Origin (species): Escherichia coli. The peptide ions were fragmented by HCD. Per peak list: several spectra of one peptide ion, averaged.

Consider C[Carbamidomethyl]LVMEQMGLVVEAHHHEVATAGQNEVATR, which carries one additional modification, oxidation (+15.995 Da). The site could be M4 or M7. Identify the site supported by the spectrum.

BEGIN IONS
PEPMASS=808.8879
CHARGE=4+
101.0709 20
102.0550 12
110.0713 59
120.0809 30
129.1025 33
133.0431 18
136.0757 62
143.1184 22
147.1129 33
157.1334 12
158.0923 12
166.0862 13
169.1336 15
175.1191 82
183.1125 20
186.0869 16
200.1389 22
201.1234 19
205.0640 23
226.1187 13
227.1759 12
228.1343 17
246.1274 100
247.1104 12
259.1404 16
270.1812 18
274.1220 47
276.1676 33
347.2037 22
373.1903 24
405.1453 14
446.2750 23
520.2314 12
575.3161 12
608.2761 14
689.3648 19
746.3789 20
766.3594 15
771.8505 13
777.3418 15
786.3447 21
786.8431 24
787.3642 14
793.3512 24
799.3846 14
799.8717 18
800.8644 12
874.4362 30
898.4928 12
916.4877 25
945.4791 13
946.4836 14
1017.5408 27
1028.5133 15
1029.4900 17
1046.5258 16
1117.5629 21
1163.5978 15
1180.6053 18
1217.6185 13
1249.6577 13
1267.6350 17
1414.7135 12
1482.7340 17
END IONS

Compatible with b4 at 520.2314 and b6 at 777.3418: M4. Not compatible: M7. Site: M4. Peptide: C[Carbamidomethyl]LVM[Oxidation]EQMGLVVEAHHHEVATAGQNEVATR.

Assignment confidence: highly likely
Other contenders: C[Carbamidomethyl]LVMEQM[Oxidation]GLVVEAHHHEVATAGQNEVATR - less likely
Annotation under the best match: 175.1191 [y1], 276.1676 [y2], 347.2037 [y3], 446.2750 [y4], 575.3161 [y5], 689.3648 [y6], 874.4362 [y8], 945.4791 [y9], 1046.5258 [y10], 1117.5629 [y11], 1482.7340 [y14], 1028.5133 [y19^2], 274.1220 [b2], 373.1903 [b3], 520.2314 [b4], 777.3418 [b6], 158.0923 [y1-17], 259.1404 [y2-17], 1029.4900 [y10-17], 133.0431 [a1], 246.1274 [a2], 186.0869 [internal GQ], 247.1104 [internal VM[Oxidation]], 270.1812 [internal GLV], 405.1453 [internal M[Oxidation]EQ], 101.0709 [immonium Q], 102.0550 [immonium E], 110.0713 [immonium H], 946.4836 [y9 iso1]